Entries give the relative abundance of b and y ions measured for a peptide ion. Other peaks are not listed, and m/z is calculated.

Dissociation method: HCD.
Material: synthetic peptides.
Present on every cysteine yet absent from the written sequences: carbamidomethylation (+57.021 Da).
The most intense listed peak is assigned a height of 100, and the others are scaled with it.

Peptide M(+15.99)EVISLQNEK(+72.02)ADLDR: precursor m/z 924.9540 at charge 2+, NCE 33
175.119(31.1) = y1+; 277.085(52.9) = b2+; 290.146(4.6) = y2+; 376.154(100.0) = b3+; 403.230(23.9) = y3+; 489.238(7.0) = b4+;
518.257(9.3) = y4+; 576.270(1.5) = b5+; 589.294(13.4) = y5+; 789.410(14.2) = y6+; 918.453(8.3) = y7+; 1032.496(26.1) = y8+;
1160.554(27.8) = y9+; 1273.638(22.9) = y10+; 1360.670(72.7) = y11+; 1473.754(38.8) = y12+; 1572.823(7.1) = y13+

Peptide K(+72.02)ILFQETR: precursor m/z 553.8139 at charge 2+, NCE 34
175.119(13.4) = y1+; 276.167(12.9) = y2+; 314.207(15.7) = b2+; 405.209(3.8) = y3+; 427.292(5.8) = b3+; 533.268(12.4) = y4+;
680.336(33.9) = y5+; 702.419(3.1) = b5+; 793.420(100.0) = y6+; 906.504(15.1) = y7+

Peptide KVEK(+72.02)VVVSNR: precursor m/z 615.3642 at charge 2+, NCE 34
175.119(100.0) = y1+; 228.171(26.2) = b2+; 289.162(9.8) = y2+; 357.213(27.6) = b3+; 376.194(38.2) = y3+; 475.262(39.2) = y4+;
574.331(68.1) = y5+; 656.398(12.7) = b5+; 673.399(49.4) = y6+; 755.466(8.5) = b6+; 873.515(23.2) = y7+; 1002.558(21.0) = y8+